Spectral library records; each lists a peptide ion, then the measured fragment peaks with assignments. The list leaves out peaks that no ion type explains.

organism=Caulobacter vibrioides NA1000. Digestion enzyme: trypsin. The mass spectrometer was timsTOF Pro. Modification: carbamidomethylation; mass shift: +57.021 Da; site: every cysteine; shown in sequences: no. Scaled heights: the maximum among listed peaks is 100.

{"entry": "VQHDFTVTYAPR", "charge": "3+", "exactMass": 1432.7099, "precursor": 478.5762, "mz_values": [255.143, 272.169, 326.182, 336.153, 343.208, 365.192, 381.151, 400.163, 480.220, 501.210, 506.271, 573.264, 607.319, 627.286, 706.387, 710.324, 728.336, 809.392, 910.438], "intensity_values": [10, 12, 4, 3, 20, 11, 6, 7, 10, 7, 72, 3, 100, 13, 16, 24, 17, 5, 4], "annotation": ["y2-NH3", "y2", "y3-NH3", "int(TYA)", "y3", "b3", "int(QHD)", "int(HDF)", "b4", "int(HDFT)", "y4", "b10-NH3^2", "y5", "b5", "y6", "b6-H2O", "b6", "b7-H2O", "b8-H2O"]}
Est. probability: 99%

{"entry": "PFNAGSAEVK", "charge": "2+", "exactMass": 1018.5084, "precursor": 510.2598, "mz_values": [217.131, 246.179, 345.142, 359.174, 375.222, 430.206, 446.260, 533.288, 572.304, 590.312, 661.351, 757.314, 774.340, 775.393, 904.445, 905.435, 922.461, 1019.513], "intensity_values": [10, 11, 7, 26, 8, 9, 12, 13, 11, 37, 58, 11, 12, 100, 11, 9, 71, 71], "annotation": ["a2", "y2", "int(GSAE)", "b3", "y3", "b4", "y4", "y5", "y6-H2O", "y6", "y7", "b8-NH3", "b8", "y8", "y9-H2O", "y9-NH3", "y9", "p"]}
Est. probability: 99%

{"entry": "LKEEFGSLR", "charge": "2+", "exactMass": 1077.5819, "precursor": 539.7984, "mz_values": [371.226, 432.253, 579.327, 690.351, 708.366, 819.408, 837.408, 965.509, 1078.589], "intensity_values": [6, 10, 31, 17, 48, 9, 100, 77, 41], "annotation": ["b3", "y4", "y5", "y6-H2O", "y6", "y7-H2O", "y7", "y8", "p"]}
Est. probability: 99%

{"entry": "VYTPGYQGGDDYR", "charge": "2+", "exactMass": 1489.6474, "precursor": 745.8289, "mz_values": [263.138, 338.181, 364.185, 453.213, 461.237, 500.247, 605.757, 614.763, 682.281, 810.339, 973.403, 1030.412, 1127.473], "intensity_values": [2, 26, 8, 2, 4, 2, 9, 22, 9, 9, 4, 7, 100], "annotation": ["b2", "y2", "b3", "y3", "b4", "b5-H2O", "y11-H2O^2", "y11^2", "y6", "y7", "y8", "y9", "y10"]}
Est. probability: 99%

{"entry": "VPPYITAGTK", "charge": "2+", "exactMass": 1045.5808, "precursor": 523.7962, "mz_values": [305.183, 376.218, 477.266, 590.351, 753.414, 850.461, 947.519], "intensity_values": [3, 6, 5, 6, 3, 78, 100], "annotation": ["y3", "y4", "y5", "y6", "y7", "y8", "y9"]}
Est. probability: 99%